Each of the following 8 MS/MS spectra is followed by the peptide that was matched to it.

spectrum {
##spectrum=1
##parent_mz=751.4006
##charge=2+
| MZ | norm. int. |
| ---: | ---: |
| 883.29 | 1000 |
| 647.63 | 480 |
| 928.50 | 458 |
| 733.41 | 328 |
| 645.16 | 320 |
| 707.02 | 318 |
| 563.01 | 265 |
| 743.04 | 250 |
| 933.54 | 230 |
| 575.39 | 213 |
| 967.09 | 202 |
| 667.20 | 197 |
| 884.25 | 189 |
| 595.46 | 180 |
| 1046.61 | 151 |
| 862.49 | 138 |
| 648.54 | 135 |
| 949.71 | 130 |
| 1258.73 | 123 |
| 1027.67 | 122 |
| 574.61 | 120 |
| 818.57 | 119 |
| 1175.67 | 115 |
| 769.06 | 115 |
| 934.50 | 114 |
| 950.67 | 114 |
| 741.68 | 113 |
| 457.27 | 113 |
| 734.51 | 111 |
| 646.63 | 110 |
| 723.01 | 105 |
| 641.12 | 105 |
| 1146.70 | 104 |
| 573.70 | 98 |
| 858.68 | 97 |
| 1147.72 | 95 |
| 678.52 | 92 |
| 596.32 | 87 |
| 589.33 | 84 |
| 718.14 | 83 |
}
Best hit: NVLELAEFEGRPK
Estimated confidence: 0.99
Labelled peaks: 457.27 [y4], 645.16 [y11 2+], 678.52 [b12 2+], 733.41 [y6], 734.51 [y6 isotope], 862.49 [y7], 933.54 [y8], 934.50 [y8 isotope], 1046.61 [y9], 1175.67 [y10], 1258.73 [b11]

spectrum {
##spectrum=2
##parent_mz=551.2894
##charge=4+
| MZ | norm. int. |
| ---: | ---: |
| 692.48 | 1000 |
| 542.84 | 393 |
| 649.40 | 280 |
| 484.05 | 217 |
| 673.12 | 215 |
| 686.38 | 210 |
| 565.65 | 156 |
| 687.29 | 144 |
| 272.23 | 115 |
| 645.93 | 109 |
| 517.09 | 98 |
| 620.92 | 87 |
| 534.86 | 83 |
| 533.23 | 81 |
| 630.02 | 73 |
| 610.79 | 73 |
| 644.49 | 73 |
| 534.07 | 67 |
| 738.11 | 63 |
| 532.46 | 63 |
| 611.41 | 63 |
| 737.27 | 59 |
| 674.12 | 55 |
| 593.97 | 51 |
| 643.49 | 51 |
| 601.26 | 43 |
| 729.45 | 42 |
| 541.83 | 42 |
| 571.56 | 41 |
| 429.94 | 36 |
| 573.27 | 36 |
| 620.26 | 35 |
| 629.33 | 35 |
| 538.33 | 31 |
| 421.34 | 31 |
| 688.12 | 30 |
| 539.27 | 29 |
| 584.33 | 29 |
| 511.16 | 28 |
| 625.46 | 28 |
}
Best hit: KEDLDKESQYPNLLRPTR
Estimated confidence: 0.99
Labelled peaks: 484.05 [y8 2+], 534.86 [y13 3+], 565.65 [y9 2+], 601.26 [b5], 629.33 [y10 2+], 649.40 [y16 3+], 673.12 [y11 2+], 692.48 [y17 3+], 729.45 [b6]

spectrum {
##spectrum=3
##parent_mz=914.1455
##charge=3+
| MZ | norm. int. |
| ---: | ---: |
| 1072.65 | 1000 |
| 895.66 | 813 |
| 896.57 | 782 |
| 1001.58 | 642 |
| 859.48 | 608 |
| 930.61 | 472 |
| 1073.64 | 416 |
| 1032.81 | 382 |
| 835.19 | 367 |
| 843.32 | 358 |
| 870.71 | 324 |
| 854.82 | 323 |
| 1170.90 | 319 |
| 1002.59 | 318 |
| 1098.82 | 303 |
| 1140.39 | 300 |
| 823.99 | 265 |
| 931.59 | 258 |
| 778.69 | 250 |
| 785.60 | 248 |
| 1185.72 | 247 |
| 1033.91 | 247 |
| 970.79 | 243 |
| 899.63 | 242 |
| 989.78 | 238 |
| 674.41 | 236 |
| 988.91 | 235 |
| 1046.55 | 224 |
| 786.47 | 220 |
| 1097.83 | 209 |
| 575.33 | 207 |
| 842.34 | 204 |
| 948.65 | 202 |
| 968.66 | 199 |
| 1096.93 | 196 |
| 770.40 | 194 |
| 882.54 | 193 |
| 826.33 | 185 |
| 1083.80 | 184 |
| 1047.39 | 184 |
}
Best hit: LKESNDVIAQLDTQIAAANAVLDEAK
Estimated confidence: 0.90
Labelled peaks: 575.33 [y5], 674.41 [y6], 778.69 [b14 2+], 835.19 [b15 2+], 859.48 [y8], 870.71 [b16 2+], 882.54 [b8-NH3], 899.63 [b8], 930.61 [y9], 931.59 [y9 isotope], 989.78 [b19-H2O 2+], 1001.58 [y10], 1002.59 [y10 isotope], 1072.65 [y11], 1073.64 [y11 isotope], 1083.80 [b21 2+], 1098.82 [b10], 1140.39 [b22 2+], 1185.72 [y12]

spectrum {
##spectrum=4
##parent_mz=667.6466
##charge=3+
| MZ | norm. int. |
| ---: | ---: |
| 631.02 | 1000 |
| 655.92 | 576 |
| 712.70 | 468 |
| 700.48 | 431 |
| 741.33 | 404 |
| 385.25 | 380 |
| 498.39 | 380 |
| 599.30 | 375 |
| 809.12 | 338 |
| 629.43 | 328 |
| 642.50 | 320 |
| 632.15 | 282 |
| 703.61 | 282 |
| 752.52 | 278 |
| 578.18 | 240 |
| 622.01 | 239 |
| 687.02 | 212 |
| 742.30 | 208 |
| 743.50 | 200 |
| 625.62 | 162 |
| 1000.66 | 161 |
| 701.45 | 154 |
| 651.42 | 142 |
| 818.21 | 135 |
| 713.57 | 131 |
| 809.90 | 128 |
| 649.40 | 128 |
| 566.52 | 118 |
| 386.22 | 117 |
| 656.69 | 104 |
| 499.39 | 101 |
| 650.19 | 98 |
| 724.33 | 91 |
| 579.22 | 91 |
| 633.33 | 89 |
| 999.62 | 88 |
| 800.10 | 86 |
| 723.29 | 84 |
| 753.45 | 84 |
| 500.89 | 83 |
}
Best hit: GMC(+57.02)TQYPFSGTAAMLPLR
Estimated confidence: 0.90
Labelled peaks: 385.25 [y3], 386.22 [y3 isotope], 498.39 [y4], 499.39 [y4 isotope], 578.18 [b5], 579.22 [b5 isotope], 622.01 [y12-H2O 2+], 629.43 [y5], 631.02 [y12 2+], 642.50 [b12-H2O 2+], 651.42 [b12 2+], 687.02 [b13 2+], 700.48 [y6], 701.45 [y6 isotope], 712.70 [y13 2+], 723.29 [b6-H2O], 724.33 [b6-NH3], 741.33 [b6], 742.30 [b6 isotope], 752.52 [b14 2+], 800.10 [b15-H2O 2+], 809.12 [b15 2+], 999.62 [y10-NH3]

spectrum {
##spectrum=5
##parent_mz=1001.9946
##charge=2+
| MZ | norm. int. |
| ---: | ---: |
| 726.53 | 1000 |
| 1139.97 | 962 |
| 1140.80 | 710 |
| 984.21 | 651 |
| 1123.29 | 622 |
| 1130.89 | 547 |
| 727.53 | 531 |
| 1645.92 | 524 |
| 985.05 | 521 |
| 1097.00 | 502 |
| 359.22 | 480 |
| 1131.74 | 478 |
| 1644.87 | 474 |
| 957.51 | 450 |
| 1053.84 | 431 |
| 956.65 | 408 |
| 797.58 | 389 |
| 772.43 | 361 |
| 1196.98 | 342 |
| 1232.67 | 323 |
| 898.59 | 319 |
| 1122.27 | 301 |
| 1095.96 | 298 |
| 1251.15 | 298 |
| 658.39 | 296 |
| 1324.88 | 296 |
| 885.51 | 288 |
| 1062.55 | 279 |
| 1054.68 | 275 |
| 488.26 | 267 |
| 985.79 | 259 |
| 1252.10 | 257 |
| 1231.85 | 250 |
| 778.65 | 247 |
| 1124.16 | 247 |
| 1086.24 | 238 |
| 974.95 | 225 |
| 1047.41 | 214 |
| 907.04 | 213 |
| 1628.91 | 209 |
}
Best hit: AALSFADANWALNGLEPSR
Estimated confidence: 0.90
Labelled peaks: 359.22 [y3], 488.26 [y4], 658.39 [y6 or b7-H2O], 772.43 [y7], 885.51 [y8], 956.65 [y9], 1047.41 [b10], 1644.87 [b16], 1645.92 [b16 isotope]

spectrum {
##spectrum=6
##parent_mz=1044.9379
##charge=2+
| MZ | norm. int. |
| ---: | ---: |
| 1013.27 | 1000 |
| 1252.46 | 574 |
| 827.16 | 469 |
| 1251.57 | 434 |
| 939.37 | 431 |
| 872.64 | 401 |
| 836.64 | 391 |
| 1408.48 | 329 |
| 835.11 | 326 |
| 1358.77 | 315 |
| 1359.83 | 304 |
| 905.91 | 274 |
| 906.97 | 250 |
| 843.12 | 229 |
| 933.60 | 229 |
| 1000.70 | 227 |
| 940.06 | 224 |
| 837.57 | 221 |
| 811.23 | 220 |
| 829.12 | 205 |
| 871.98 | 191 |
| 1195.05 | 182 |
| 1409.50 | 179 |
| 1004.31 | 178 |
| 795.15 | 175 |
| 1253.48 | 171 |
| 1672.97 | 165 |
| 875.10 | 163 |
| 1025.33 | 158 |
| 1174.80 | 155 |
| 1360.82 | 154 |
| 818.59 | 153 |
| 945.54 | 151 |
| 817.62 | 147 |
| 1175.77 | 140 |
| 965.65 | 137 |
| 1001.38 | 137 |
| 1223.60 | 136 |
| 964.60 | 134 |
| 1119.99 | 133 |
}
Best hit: LYC(+57.02)PFNAYDHNWM(+15.99)WR
Estimated confidence: 0.90
Labelled peaks: 795.15 [b6], 827.16 [y12 2+], 945.54 [y6], 1223.60 [y8], 1408.48 [y10], 1409.50 [y10 isotope]

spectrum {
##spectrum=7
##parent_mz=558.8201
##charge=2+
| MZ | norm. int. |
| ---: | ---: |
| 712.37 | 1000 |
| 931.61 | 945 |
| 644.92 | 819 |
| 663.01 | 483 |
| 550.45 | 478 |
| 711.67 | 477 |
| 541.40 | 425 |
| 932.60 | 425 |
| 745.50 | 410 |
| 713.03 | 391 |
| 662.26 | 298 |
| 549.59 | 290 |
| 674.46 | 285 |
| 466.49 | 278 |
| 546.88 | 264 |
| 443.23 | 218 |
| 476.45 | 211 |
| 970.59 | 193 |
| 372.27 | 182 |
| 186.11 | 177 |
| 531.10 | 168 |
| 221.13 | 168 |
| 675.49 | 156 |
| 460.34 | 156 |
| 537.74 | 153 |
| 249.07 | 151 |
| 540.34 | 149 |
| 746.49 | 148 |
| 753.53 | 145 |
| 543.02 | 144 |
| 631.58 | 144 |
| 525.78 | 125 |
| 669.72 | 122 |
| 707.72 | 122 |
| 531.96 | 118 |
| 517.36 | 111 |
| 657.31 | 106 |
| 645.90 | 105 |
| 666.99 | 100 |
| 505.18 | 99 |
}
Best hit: GQWAITTLVK
Estimated confidence: 0.99
Labelled peaks: 186.11 [b2], 372.27 [b3], 443.23 [b4], 460.34 [y4], 466.49 [y8 2+], 657.31 [b6], 674.46 [y6], 675.49 [y6 isotope], 745.50 [y7], 746.49 [y7 isotope], 931.61 [y8], 932.60 [y8 isotope], 970.59 [b9]

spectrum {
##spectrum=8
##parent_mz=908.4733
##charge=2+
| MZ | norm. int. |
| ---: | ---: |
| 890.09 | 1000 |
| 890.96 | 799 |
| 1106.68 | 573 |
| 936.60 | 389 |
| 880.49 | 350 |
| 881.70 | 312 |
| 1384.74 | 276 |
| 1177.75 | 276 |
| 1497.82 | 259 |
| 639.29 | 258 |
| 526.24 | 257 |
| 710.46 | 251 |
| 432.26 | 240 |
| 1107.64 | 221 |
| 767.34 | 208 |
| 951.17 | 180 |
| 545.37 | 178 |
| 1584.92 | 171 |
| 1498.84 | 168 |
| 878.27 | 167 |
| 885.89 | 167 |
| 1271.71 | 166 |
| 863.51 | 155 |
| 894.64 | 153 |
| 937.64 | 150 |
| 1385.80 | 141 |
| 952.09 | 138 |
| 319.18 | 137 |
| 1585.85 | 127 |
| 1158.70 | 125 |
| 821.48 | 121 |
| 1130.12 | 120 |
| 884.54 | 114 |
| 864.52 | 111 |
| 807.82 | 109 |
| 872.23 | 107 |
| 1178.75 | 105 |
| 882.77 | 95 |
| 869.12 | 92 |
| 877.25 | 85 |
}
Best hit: (-17.03)-QDALDLAGLDYLILSGR
Estimated confidence: 0.99
Labelled peaks: 319.18 [y3], 432.26 [y4], 526.24 [b5], 545.37 [y5], 639.29 [b6], 710.46 [b7], 767.34 [b8], 821.48 [y7], 863.51 [b9-NH3], 864.52 [b9-NH3 isotope], 880.49 [b9], 936.60 [y8], 937.64 [y8 isotope], 1106.68 [y10], 1107.64 [y10 isotope], 1158.70 [b11], 1177.75 [y11], 1178.75 [y11 isotope], 1271.71 [b12], 1384.74 [b13], 1385.80 [b13 isotope], 1497.82 [b14], 1498.84 [b14 isotope], 1584.92 [b15], 1585.85 [b15 isotope]

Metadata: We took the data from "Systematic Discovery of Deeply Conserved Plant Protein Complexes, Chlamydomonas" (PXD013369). Taxonomy: Chlamydomonas reinhardtii. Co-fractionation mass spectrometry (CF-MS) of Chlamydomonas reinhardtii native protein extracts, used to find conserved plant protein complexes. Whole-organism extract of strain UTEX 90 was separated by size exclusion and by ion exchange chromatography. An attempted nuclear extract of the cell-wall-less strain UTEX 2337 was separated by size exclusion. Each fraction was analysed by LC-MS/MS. Sample details: run type: fraction series; strain: UTEX 2337 (cell wall-less); material: whole cells; extract: nuclear extract (CelLytic PN kit); method: size exclusion fractionation (BioSep-SEC-s4000), Orbitrap Fusion; fraction: 34. The proteins had been digested by trypsin. MS2 resolution: low (0.5 m/z tolerance).